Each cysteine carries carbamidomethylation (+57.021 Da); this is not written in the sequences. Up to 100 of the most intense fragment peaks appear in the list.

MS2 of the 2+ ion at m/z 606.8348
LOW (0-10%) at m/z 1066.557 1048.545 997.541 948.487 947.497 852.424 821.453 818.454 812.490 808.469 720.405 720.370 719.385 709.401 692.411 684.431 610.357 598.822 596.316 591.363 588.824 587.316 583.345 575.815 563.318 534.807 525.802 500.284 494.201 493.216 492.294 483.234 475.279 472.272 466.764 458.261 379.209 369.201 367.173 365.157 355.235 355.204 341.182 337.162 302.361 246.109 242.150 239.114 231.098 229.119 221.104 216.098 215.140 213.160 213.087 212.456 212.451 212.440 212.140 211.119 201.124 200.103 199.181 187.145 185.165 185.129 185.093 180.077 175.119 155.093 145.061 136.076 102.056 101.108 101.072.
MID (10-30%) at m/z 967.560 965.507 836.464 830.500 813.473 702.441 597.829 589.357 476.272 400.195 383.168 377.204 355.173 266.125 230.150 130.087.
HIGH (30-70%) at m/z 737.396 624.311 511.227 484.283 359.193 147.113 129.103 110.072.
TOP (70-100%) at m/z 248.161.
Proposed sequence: SGTHQIIVETK
Certainty: low, 50%
Next best: SGTHQILVETK, low, 50%
The I/L forms fit the peaks equally well.
Peak labels (best match): immonium Q (101.072); immonium K (101.108); immonium E (102.056); immonium H (110.072); y1-H2O (129.103); y1-NH3 (130.087); b2 (145.061); y1 (147.113); int IV-CO (185.165); int VE-CO (201.124); int TH-CO (211.119); int ET-H2O (213.087); int IV (213.160); int TH-H2O (221.104); int VE (229.119); y2-H2O (230.150); int ET (231.098); int TH (239.114); int QI (242.150); b3 (246.109); y2 (248.161); int HQ (266.125); a4 (355.173); int QII (355.235); y3-H2O (359.193); b4-H2O (365.157); int THQ (367.173); b7^2 (369.201); y3 (377.204); int HQI (379.209); b4 (383.168); y4-H2O (458.261); y8-H2O^2 (475.279); y4 (476.272); a5 (483.234); y8^2 (484.283); int HQII (492.294); b5-H2O (493.216); b5-NH3 (494.201); b5 (511.227); y9-H2O^2 (525.802); y9^2 (534.807); y10^2 (563.318); y5 (589.357); a6 (596.316); precursor-H2O^2 (597.829); b6 (624.311); y6-H2O (684.431); y6 (702.441); a7 (709.401); b7-H2O (719.385); b7-NH3 (720.370); b7 (737.396); a8 (808.469); y7-H2O (812.490); y7-NH3 (813.473); b8-H2O (818.454); y7 (830.500); b8 (836.464); b9-H2O (947.497); b9-NH3 (948.487); b9 (965.507); y8 (967.560); b10-H2O (1048.545); b10 (1066.557)

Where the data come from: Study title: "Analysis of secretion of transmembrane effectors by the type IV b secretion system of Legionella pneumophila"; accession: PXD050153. The sample derives from Legionella pneumophila. The enzyme used for digestion was trypsin. Fragment spectra were generated by HCD and measured on Q Exactive.